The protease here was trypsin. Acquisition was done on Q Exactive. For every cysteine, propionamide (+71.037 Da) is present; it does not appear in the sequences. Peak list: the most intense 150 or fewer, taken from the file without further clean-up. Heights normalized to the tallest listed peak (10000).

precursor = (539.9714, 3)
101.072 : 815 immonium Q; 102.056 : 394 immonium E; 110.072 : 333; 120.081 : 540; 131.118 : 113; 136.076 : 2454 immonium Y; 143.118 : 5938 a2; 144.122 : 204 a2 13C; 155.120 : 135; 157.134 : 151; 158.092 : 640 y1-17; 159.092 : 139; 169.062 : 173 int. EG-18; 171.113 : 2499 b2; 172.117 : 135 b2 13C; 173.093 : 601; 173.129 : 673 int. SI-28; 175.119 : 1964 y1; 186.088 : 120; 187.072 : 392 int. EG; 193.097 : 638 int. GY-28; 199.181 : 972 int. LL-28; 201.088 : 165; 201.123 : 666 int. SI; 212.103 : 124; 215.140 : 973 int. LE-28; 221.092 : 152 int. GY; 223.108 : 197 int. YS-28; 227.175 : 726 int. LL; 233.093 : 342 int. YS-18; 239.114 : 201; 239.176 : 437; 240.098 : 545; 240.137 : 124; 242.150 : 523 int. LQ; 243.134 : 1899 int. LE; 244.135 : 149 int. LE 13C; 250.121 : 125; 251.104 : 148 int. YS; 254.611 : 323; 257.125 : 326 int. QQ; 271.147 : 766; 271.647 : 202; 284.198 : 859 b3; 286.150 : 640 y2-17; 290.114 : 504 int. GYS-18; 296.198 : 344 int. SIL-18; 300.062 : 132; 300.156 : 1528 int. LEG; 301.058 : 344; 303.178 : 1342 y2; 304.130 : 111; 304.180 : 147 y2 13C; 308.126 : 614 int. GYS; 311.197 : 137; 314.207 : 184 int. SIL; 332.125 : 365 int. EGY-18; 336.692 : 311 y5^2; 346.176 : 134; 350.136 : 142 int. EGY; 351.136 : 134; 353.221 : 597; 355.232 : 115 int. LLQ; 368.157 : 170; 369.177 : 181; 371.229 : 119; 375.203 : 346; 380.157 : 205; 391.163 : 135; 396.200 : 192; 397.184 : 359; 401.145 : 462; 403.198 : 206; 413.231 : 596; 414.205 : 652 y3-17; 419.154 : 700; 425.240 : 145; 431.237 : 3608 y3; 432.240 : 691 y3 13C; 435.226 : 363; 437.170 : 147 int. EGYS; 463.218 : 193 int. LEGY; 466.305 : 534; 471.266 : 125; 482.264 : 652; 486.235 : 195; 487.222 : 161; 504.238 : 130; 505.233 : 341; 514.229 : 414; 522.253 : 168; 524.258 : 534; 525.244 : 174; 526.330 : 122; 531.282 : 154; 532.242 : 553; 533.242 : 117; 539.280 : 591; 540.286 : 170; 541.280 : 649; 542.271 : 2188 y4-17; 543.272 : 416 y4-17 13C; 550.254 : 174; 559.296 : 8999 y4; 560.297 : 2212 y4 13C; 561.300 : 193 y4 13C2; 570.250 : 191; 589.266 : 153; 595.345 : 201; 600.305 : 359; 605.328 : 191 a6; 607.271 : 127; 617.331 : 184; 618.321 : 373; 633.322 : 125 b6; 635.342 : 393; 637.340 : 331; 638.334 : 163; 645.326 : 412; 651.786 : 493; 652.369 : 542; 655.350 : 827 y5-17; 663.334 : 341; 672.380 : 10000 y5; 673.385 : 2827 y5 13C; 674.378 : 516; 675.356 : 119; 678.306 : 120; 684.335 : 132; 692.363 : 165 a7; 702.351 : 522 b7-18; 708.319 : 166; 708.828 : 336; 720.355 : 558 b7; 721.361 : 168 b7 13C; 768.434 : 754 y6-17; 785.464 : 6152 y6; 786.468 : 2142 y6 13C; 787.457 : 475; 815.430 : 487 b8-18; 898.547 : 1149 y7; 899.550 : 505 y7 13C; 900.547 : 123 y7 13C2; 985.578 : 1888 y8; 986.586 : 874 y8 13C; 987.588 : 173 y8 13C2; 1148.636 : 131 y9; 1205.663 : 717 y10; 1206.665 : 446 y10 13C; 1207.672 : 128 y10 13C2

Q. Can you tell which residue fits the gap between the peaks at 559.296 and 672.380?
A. Gap 113.084: leucine or isoleucine (L/I), residue mass 113.084.

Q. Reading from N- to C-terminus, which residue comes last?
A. Arginine, written R.

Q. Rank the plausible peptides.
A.
#1 GLLEGYSILLQQQR: 0.99

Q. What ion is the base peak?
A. The peak at m/z 672.380 comes from y5, that is, the last 5 residues (LQQQR), charge 1+.

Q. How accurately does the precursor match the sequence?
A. The m/z should be 539.9701 in theory, so the error is +2.3 ppm.

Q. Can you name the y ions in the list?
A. y1, y2, y3, y4, y5, y6, y7, y8, y9 and y10.

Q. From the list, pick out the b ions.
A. b2, b3, b6 and b7.